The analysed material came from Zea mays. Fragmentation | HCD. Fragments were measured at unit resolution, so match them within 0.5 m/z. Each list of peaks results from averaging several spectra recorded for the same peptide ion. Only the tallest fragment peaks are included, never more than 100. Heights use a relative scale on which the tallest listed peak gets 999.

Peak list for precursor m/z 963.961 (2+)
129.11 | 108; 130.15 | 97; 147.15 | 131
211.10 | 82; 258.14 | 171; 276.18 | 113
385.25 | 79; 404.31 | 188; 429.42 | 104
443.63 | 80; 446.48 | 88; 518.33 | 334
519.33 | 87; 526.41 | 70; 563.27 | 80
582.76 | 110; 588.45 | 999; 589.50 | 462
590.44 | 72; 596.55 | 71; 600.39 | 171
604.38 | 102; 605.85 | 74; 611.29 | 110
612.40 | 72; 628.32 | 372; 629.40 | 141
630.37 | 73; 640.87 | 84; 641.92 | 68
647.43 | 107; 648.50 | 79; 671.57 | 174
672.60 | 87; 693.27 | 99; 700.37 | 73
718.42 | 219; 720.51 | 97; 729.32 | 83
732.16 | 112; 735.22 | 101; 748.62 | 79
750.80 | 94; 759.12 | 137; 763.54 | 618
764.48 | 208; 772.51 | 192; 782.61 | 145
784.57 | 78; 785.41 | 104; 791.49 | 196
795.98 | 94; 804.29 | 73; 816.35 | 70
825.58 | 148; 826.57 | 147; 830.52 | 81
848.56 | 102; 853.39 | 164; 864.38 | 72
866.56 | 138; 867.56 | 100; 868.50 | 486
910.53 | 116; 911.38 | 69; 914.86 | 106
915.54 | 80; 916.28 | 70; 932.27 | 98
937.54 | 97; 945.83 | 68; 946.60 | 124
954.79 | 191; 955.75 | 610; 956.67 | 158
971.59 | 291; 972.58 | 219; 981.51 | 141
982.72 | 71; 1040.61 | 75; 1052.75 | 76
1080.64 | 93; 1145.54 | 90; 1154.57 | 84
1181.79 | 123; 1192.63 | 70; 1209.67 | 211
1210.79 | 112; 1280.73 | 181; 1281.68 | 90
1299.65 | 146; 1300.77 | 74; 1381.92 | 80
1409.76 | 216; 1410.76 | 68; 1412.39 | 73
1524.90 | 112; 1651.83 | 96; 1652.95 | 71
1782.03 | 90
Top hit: RVENEPGAGAVEAENGAEK (confidence 0.99)
Modifications: none | Monoisotopic mass: 1925.9079 Da | Intensity explained: 32% | Bonds covered: 13 of 18 | Order not fixed by the main ion series: R1-E3, N4-E5, P6-G7, G16-A17
Assigned peaks: 147.15 y1 | 276.18 y2 | 404.31 y4 | 518.33 y5 | 647.43 y6 | 718.42 y7 | 946.60 y9 | 1145.54 y12 | 1299.65 y14 | 385.25 b3 | 628.32 b5 | 853.39 b8 | 910.53 b9 | 981.51 b10 | 1080.64 b11 | 1209.67 b12 | 1280.73 b13 | 1409.76 b14 | 1651.83 b17 | 258.14 y2-H2O | 700.37 y7-H2O | 830.52 y8-NH3 | 611.29 b5-NH3 | 1192.63 b12-NH3 | 600.39 a5 | 825.58 a8 | 1052.75 a11 | 129.11 a1 or y1-H2O | 519.33 y5 13C | 911.38 b9 13C | 1210.79 b12 13C | 1300.77 y14 13C | 1652.95 b17 13C